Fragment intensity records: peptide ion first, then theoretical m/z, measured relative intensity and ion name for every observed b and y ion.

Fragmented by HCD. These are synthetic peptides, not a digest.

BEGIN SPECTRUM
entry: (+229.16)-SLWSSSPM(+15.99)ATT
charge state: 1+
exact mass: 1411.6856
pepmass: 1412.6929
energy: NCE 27
317.202   3% (b1)
430.286   10% (b2)
536.238   13% (y5)
616.366   25% (b3)
623.271   3% (y6)
703.398   21% (b4)
790.430   26% (b5)
877.462   100% (b6)
983.414   6% (y9)
1096.498   2% (y10)
1121.550   12% (b8)
1192.587   19% (b9)
1293.635   29% (b10)
END SPECTRUM

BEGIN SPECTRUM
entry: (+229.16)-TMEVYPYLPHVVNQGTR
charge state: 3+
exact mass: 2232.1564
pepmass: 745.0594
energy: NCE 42
175.119   12% (y1)
331.218   12% (b1)
333.188   5% (y3)
455.746   10% (y8^2)
461.247   6% (y4)
462.258   14% (b2)
504.273   2% (y9^2)
575.290   11% (y5)
591.301   97% (b3)
674.358   38% (y6)
690.369   100% (b4)
773.426   35% (y7)
853.433   63% (b5)
910.485   13% (y8)
950.485   4% (b6)
1007.538   38% (y9)
1113.549   7% (b7)
1120.622   3% (y10)
1226.633   2% (b8)
1380.738   2% (y12)
END SPECTRUM

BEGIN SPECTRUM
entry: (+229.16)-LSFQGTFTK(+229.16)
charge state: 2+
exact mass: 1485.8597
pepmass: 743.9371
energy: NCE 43
343.254   100% (b1)
376.276   88% (y1)
430.286   99% (b2)
477.323   59% (y2)
577.355   38% (b3)
624.392   33% (y3)
705.413   40% (b4)
725.440   15% (y4)
762.435   28% (b5)
782.461   49% (y5)
863.482   26% (b6)
910.520   18% (y6)
1010.551   10% (b7)
1057.588   9% (y7)
1111.599   7% (b8)
1144.620   21% (y8)
END SPECTRUM

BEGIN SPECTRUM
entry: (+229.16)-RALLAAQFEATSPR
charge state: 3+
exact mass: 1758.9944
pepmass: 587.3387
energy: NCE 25
175.119   4% (y1)
229.158   3% (b2^2)
272.172   8% (y2)
285.700   3% (b3^2)
342.242   6% (b4^2)
359.204   9% (y3)
377.760   9% (b5^2)
404.203   9% (y7^2)
413.279   23% (b6^2)
460.251   20% (y4)
468.233   4% (y8^2)
477.308   100% (b7^2)
503.751   2% (y9^2)
531.289   49% (y5)
550.843   45% (b8^2)
615.364   69% (b9^2)
650.882   20% (b10^2)
660.331   51% (y6)
683.477   3% (b4)
701.406   14% (b11^2)
744.922   19% (b12^2)
754.514   7% (b5)
807.400   56% (y7)
825.551   14% (b6)
935.458   14% (y8)
953.609   18% (b7)
1006.495   8% (y9)
1077.532   3% (y10)
1100.678   3% (b8)
END SPECTRUM

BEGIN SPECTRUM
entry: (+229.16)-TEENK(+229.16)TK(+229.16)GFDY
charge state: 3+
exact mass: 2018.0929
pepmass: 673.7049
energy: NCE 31
182.081   14% (y1)
331.218   43% (b1)
460.260   57% (b2)
530.806   43% (b5^2)
589.303   57% (b3)
658.884   29% (y7^2)
703.346   43% (b4)
715.906   100% (y8^2)
780.427   86% (y9^2)
844.948   86% (y10^2)
858.456   43% (y5)
959.504   43% (y6)
END SPECTRUM

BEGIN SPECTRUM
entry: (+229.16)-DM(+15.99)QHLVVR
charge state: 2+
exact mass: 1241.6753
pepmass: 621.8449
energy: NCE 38
175.119   100% (y1)
274.187   11% (y2)
345.197   51% (b1)
373.256   9% (y3)
379.179   47% (b4^2)
435.721   35% (b5^2)
485.255   16% (b6^2)
486.340   10% (y4)
492.233   4% (b2)
534.789   6% (b7^2)
620.291   8% (b3)
623.399   20% (y5)
751.457   17% (y6)
757.350   9% (b4)
870.434   7% (b5)
898.493   5% (y7)
969.503   5% (b6)
1068.571   5% (b7)
END SPECTRUM

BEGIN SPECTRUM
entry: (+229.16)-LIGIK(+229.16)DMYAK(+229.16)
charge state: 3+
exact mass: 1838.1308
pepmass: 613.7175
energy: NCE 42
343.254   100% (b1)
376.276   48% (y1)
447.313   39% (y2)
456.338   37% (b2)
492.355   8% (b5^2)
513.360   33% (b3)
549.868   64% (b6^2)
607.354   12% (y6^2)
610.376   22% (y3)
615.388   13% (b7^2)
626.444   15% (b4)
663.896   5% (y7^2)
692.407   25% (y8^2)
696.920   11% (b8^2)
732.438   6% (b9^2)
741.417   42% (y4)
748.949   23% (y9^2)
856.444   17% (y5)
1098.729   3% (b6)
1213.702   3% (y6)
1326.786   1% (y7)
1383.807   1% (y8)
END SPECTRUM

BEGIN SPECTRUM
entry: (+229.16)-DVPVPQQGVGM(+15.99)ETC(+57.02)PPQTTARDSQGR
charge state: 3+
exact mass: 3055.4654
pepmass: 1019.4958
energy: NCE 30
175.119   8% (y1)
232.140   3% (y2)
345.197   64% (b1)
359.683   1% (y6^2)
360.199   3% (y3)
395.202   6% (y7^2)
444.266   100% (b2)
445.726   3% (y8^2)
447.231   68% (y4)
496.249   3% (y9^2)
541.318   12% (b3)
562.258   6% (y5)
640.387   90% (b4)
657.331   33% (y12^2)
737.347   10% (y13^2)
787.871   24% (y14^2)
852.392   6% (y15^2)
865.498   7% (b6)
954.420   6% (y17^2)
1032.465   6% (y19^2)
1050.578   4% (b8)
1096.495   4% (y20^2)
1149.646   10% (b9)
1206.668   3% (b10)
1209.050   36% (y22^2)
1216.603   3% (y11)
1248.115   1% (b21^2)
1258.584   3% (y23^2)
1305.628   21% (b22^2)
1307.111   58% (y24^2)
1313.656   4% (y12)
1356.645   15% (y25^2)
1441.684   6% (b25^2)
1482.746   3% (b12)
1574.734   1% (y14)
1583.794   1% (b13)
1743.824   4% (b14)
END SPECTRUM